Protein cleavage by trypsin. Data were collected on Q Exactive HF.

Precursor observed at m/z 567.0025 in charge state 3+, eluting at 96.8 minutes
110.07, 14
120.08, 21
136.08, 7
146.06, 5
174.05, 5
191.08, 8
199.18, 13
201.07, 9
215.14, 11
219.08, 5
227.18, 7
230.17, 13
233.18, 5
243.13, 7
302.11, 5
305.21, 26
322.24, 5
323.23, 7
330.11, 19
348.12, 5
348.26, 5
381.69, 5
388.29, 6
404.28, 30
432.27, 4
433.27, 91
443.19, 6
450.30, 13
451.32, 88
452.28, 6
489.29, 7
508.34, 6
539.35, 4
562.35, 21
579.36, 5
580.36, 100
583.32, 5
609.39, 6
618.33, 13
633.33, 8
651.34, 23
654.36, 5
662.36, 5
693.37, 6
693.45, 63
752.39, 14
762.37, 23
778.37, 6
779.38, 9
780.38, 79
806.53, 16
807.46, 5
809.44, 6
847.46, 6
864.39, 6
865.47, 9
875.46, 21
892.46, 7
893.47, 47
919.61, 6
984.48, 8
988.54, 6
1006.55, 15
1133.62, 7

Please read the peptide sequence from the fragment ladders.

Precursor: m/z 567.0025; charge: 3+; neutral mass: 1697.986 Da.

y series (read from the C-terminus; start 19.018, water plus a proton):
y1 451.32: +432.30 = K(+304.21)
y2 580.36: +129.04 = E
y3 693.45: +113.09 = L/I
y4 806.53: +113.08 = L/I
y5 919.61: +113.08 = L/I
Difference between MH+ and the last y ion: 779.38 = residues left unassigned

The b series is read from the N-terminus and starts from a proton (1.007):
b1 433.27: +432.26 = Q with the terminal +304.21
b? 651.34: +218.07 = a mass that would fit A + M(+15.99), or M + S
b? 780.38: +129.04 = E
b? 893.47: +113.09 = L/I
b? 1006.55: +113.08 = L/I
Spacing between the final b ion and MH+ minus water: 674.43 = residues left unassigned

So far the sequence reads [TMTpro]-Q{218.07}ELLLEK[TMTpro], with masses in place of the unread parts. L stands for leucine or isoleucine, which have the same mass.

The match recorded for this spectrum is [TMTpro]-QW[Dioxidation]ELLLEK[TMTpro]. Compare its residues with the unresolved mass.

- W[Dioxidation]: calculated 218.069, observed 218.07
The peptide's calculated mass is 1697.985 Da.

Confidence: 90%
Fragment ions: 199.18 [int. LL-CO], 215.14 [int. EL-CO], 227.18 [int. LL], 243.13 [int. EL], 305.21 [whole tag], 330.11 [int. W[Dioxidation]E-H2O], 348.12 [int. W[Dioxidation]E], 433.27 [b1], 451.32 [y1], 562.35 [y2-H2O], 580.36 [y2], 633.33 [b2-H2O], 651.34 [b2], 693.45 [y3], 752.39 [a3], 762.37 [b3-H2O], 780.38 [b3], 806.53 [y4], 865.47 [a4], 875.46 [b4-H2O], 893.47 [b4], 919.61 [y5], 988.54 [b5-H2O], 1006.55 [b5]